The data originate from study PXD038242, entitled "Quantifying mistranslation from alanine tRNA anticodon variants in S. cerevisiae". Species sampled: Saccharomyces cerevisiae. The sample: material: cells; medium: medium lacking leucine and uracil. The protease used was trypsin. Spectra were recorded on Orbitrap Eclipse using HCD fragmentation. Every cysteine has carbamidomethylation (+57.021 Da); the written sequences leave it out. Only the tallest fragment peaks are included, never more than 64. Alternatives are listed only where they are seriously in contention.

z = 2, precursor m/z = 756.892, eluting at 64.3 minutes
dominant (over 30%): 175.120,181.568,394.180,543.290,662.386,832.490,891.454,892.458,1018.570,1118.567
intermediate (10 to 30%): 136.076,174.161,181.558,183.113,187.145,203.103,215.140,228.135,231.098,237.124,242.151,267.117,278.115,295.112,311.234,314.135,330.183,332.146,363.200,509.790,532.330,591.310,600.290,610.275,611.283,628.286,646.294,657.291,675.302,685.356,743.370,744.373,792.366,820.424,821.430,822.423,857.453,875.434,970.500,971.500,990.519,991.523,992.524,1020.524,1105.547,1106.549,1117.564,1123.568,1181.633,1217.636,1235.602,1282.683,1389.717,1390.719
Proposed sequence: TETYWK(+42.01)SLVSTR [high]
Modified residues: acetylation on K6; Chemical formula: C68H105N17O22; Calculated mass: 1511.7620 Da; Explained intensity: 24%; Bond coverage: 7 of 11; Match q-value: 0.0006; Protein match: Glycerophosphocholine phosphodiesterase GDE1 (GDE1, Q02979); Residues: 862-873; Organism: Saccharomyces cerevisiae
Annotated peaks: y1 at 175.120; y3 at 363.200; y6 at 662.386; y7 at 832.490; y8 at 1018.570; y8^2 at 509.790; y9 at 1181.633; y10 at 1282.683; b2 at 231.098; b3 at 332.146; b3-18 at 314.135; a2 at 203.103; Y immonium at 136.076